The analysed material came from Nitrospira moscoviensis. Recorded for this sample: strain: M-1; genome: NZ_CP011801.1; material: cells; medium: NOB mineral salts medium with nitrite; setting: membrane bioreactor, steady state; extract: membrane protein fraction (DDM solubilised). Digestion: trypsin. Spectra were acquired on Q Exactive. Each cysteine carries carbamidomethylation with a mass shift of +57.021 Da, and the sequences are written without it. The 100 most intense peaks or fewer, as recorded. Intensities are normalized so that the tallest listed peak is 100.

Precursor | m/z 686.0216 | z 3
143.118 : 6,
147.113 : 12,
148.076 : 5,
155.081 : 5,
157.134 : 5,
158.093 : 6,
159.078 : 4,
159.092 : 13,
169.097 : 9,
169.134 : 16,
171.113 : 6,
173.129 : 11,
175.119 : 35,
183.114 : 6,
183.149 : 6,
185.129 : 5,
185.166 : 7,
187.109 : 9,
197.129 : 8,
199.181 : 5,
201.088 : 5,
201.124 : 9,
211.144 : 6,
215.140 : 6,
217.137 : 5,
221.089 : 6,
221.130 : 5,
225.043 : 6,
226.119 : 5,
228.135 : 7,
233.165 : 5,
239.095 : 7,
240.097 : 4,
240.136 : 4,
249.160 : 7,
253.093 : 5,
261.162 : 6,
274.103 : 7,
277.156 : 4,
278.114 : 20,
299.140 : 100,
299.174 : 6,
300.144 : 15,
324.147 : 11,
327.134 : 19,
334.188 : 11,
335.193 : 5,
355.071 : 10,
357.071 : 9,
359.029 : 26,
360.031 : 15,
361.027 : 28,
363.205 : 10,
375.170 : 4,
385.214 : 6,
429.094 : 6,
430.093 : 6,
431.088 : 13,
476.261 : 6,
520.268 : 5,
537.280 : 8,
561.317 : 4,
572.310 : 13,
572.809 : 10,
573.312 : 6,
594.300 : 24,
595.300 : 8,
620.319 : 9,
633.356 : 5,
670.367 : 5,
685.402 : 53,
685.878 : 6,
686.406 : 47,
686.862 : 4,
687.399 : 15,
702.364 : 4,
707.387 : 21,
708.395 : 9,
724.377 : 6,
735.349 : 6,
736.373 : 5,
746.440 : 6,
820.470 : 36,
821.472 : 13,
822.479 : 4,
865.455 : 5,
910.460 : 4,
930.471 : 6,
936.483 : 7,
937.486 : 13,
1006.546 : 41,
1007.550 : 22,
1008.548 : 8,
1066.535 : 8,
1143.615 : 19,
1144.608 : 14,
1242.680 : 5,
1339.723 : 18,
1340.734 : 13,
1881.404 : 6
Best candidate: YYYGGLPVHWLLGAQYR, probability 0.99
PTMs: none
Theoretical neutral mass: 2055.0367 Da
Mass error: +3.1 ppm
Share of listed intensity explained: 48%
Bond coverage: 10 of 16
From protein: Serine aminopeptidase S33 domain-containing protein (NITMOv2_4550, A0A0K2GJ96)
Protein positions: 164-180
Organism: Nitrospira moscoviensis
Peak identities: 175.12 = y(1), 537.28 = y(4), 594.30 = y(5), 707.39 = y(6), 820.47 = y(7), 1006.55 = y(8), 1143.62 = y(9), 572.31 = y(9)^2, 1242.68 = y(10), 1339.72 = y(11), 670.37 = y(11)^2, 865.46 = y(15)^2, 327.13 = b(2), 158.09 = y(1)-NH3, 299.14 = a(2), 228.14 = internal-GGL, 278.11 = internal-YGG, 334.19 = internal-PVH, 520.27 = internal-PVHW, 633.36 = internal-PVHWL, 746.44 = internal-PVHWLL, 159.09 = Imm-W, 300.14 = a(2) M+1, 335.19 = internal-PVH M+1, 572.81 = y(9)^2 M+1, 573.31 = y(9)^2 M+2, 595.30 = y(5) M+1, 708.40 = y(6) M+1, 821.47 = y(7) M+1, 822.48 = y(7) M+2, 1007.55 = y(8) M+1, 1008.55 = y(8) M+2, 1144.61 = y(9) M+1, 1340.73 = y(11) M+1